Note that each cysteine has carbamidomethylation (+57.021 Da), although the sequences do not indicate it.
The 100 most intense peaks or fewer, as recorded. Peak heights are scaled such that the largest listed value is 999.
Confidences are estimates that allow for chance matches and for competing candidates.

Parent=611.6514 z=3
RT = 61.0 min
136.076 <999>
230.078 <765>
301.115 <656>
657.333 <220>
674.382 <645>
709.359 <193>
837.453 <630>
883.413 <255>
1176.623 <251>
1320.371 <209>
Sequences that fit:
  DNALKDPELYEELRK, 90%
Calculated monoisotopic mass: 1831.9316 Da
Error: +0.4 ppm
Intensity explained: 92%
Backbone bonds with an ion: 6 of 14
Stretches of unproven order: D1-N2, L4-D6, P7-E8, E11-K15
Annotated peaks:
136.076,immonium Y
230.078,b2
301.115,b3
657.333,b6
674.382,y5
837.453,y6
883.413,b8
1176.623,y9

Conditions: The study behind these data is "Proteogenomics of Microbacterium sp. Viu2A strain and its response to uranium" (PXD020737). The sample was obtained from Microbacterium sp. The digestion used trypsin. The peptides were measured on Q Exactive HF.